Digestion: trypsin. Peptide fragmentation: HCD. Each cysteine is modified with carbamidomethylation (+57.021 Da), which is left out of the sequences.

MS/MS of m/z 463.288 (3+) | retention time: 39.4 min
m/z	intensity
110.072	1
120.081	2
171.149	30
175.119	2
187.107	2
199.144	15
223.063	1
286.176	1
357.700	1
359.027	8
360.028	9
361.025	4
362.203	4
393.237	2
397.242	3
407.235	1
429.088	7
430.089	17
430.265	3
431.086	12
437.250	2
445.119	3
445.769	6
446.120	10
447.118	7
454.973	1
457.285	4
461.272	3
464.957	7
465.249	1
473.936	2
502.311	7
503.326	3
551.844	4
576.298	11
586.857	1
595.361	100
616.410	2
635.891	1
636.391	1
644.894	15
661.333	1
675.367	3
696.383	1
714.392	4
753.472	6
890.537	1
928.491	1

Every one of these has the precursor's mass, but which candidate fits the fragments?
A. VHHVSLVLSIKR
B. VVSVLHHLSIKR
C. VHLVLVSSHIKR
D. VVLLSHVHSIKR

VVSVLHHLSIKR (B).

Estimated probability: 99%
Fragment ions:
175.119  y1
503.326  y4
616.410  y5
753.472  y6
890.537  y7
445.769  y7(2+)
502.311  y8(2+)
551.844  y9(2+)
595.361  y10(2+)
397.242  y10(3+)
644.894  y11(2+)
430.265  y11(3+)
199.144  b2
286.176  b3
635.891  y11-H2O(2+)
171.149  a2
457.285  parent-H2O(3+)
187.107  int VS
437.250  int SVLH
110.072  imm. H
636.391  y11-H2O(2+) M+1